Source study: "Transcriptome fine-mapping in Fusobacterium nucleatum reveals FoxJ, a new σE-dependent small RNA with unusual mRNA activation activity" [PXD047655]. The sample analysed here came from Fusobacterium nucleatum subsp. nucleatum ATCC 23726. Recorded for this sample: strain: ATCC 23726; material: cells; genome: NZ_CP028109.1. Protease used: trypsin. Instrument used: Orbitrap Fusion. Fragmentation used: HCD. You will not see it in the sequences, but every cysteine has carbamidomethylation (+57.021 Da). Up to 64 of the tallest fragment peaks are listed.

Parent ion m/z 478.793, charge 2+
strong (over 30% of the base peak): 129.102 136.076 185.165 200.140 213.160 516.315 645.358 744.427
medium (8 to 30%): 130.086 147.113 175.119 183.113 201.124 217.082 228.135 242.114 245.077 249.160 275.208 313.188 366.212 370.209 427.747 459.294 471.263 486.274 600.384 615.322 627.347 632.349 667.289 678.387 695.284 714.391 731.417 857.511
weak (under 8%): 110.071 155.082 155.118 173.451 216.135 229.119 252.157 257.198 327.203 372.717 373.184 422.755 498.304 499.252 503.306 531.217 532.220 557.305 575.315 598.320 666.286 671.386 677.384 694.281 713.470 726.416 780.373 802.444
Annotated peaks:
y1	147.113
y2	275.208
y4	459.294
y5	516.315
y6	645.358
y7	744.427
y7++	372.717
y8	857.511
b2	213.160
y1-H2O	129.102
y1-NH3	130.086
y2-H2O	257.198
y5-H2O	498.304
y6-H2O	627.347
y7-H2O	726.416
a2	185.165
internal-GP	155.082
internal-VE-CO	201.124
internal-SK	216.135
internal-VE	229.119
internal-GPS	242.114
internal-PSK	313.188
internal-GPSK	370.209
Best match: VLVEGPSKK
ID confidence: very high, 99%
Modified residues: none | Calculated mass: 955.5702 Da | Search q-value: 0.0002 | Source protein: tRNA-2-methylthio-N(6)-dimethylallyladenosine synthase (miaB, Q8RG43) | Protein positions: 382-390 | Taxon: Fusobacterium nucleatum | Precursor neutral mass: 955.571 Da